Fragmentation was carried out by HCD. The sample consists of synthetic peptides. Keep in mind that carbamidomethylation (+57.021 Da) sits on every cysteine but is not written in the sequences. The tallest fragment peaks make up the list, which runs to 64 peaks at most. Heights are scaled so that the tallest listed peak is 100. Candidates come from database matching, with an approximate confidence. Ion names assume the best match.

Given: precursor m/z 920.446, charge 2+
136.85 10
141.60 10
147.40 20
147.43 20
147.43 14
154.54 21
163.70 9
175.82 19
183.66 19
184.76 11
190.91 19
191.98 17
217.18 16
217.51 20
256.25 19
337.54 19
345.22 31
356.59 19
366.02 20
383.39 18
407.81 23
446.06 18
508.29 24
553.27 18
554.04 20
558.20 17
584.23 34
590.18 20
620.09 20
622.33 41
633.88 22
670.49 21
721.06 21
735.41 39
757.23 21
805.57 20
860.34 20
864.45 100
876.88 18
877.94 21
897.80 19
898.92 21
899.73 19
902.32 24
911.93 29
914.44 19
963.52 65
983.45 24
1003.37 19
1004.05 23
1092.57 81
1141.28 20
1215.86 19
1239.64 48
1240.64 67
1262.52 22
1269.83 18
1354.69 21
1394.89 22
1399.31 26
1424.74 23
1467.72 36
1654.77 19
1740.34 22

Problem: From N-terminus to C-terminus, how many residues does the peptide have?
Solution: 16 residues.

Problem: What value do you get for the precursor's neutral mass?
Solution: Neutral mass: 1838.877 Da; formula: (m/z − 1.00728) × 2.

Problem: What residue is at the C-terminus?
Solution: R = arginine.

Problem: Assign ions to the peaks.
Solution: 345.22 = y3, 508.29 = y4, 622.33 = y5, 735.41 = y6, 864.45 = y7, 963.52 = y8, 1092.57 = y9, 1239.64 = y10, 1467.72 = y12, 584.23 = b6-NH3, 860.34 = b8-NH3, 911.93 = precursor-NH3++, 1240.64 = y10 iso1

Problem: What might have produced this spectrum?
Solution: ATAENNFEVELNYGLR [very high, 99%]

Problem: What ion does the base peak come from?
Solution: Ion y7 is the peak at m/z 864.45: the last 7 residues (ELNYGLR), charge 1+.